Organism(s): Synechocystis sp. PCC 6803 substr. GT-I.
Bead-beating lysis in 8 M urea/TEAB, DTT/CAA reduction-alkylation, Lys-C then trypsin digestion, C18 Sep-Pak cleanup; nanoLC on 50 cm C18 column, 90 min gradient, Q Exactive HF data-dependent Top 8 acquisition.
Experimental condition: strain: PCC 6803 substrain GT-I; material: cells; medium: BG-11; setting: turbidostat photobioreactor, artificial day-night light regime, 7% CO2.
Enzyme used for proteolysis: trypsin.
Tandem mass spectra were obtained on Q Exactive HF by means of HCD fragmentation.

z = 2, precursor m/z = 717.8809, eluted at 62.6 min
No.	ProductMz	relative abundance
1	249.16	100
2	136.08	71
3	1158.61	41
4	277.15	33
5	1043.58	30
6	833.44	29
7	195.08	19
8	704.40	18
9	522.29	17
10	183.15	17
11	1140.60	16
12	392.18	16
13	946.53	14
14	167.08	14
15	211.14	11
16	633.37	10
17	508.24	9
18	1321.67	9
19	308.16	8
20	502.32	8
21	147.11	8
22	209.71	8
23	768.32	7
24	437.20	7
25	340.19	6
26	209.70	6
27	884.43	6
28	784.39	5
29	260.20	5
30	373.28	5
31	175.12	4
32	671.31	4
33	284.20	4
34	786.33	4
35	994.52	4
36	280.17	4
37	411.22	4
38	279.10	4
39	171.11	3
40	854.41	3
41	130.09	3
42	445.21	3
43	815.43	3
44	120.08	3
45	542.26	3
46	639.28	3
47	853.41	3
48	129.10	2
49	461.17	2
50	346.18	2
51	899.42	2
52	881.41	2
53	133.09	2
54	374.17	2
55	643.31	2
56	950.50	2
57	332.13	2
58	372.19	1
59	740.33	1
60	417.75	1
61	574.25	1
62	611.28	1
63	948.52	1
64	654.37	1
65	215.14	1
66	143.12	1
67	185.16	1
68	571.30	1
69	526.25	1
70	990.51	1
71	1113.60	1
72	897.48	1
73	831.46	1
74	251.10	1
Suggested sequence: LYS[Formyl]PLEAMELLK - 90%
Mods: formylation on S3; Theoretical neutral mass: 1433.7476 Da; Precursor mass error: -0.2 ppm; Explained intensity: 77%; Backbone bonds with an ion: 11 of 11; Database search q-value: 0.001; From protein: Large ribosomal subunit protein uL1 (rplA, P36236); Taxon: Synechocystis sp.
Annotated peaks:
249.16	a(2)
136.08	imm Y
1158.61	y(10)
277.15	b(2)
1043.58	y(9)
833.44	y(7)
704.40	y(6)
522.29	y(9) 2+
183.15	internal PL-CO
1140.60	y(10)-H2O
392.18	b(3)
946.53	y(8)
211.14	internal PL
633.37	y(5)
1321.67	y(11)
502.32	y(4)
147.11	y(1)
340.19	internal PLE
784.39	b(7)-H2O
260.20	y(2)
373.28	y(3)
671.31	internal PLEAME
411.22	internal PLEA
279.10	internal YS[Formyl]
130.09	y(1)-NH3
445.21	internal LEAM
815.43	y(7)-H2O
542.26	internal PLEAM
129.10	y(1)-H2O
461.17	internal EAME
374.17	b(3)-H2O
332.13	internal EAM
251.10	internal YS[Formyl]-CO